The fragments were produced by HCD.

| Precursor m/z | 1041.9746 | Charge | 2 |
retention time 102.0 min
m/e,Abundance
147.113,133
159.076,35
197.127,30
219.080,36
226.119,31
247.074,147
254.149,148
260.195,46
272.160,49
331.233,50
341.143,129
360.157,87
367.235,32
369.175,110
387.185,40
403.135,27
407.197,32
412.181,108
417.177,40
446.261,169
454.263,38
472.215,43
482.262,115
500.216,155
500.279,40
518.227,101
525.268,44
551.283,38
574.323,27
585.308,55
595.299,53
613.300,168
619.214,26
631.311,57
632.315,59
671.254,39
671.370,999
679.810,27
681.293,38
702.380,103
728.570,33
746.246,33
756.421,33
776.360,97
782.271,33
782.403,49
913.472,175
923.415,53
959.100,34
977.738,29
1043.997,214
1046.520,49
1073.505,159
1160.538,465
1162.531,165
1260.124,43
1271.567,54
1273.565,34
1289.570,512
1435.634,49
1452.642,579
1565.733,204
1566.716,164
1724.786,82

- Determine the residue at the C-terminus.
  Lysine, i.e. K.

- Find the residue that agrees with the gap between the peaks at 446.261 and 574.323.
  A difference of 128.062 is observed; it matches glutamine (Q), residue mass 128.059.

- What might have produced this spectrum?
  MDLGTLYESC(cam)NQPQDAIK
Estimated confidence: 0.99

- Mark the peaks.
  671.370 y6
1452.642 y12
1289.570 y11
1160.538 y10
1565.733 y13
913.472 y8
446.261 y4
613.300 b6-H2O
1073.505 y9
500.216 b5-H2O
254.149 int. LGT-H2O
247.074 b2
147.113 y1
341.143 int. PQD
412.181 int. PQDA
518.227 b5
776.360 b7-H2O
360.157 b3
631.311 b6
1271.567 y11-H2O
923.415 b8
331.233 y3
782.403 y7-NH3
272.160 int. LGT
260.195 y2
525.268 int. PQDAI
417.177 b4
387.185 int. DLGT
219.080 a2
159.076 int. GT
226.119 int. QP
574.323 y5

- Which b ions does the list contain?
  b2, b3, b4, b5, b6 and b8.

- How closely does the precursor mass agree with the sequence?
  Since the calculated m/z is 1041.9772, the error works out to -2.5 ppm.

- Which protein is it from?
  Lysine-specific demethylase 6A (KDM6A, O15550), residues 356 to 373 (not unique: other genes encoding it, 1).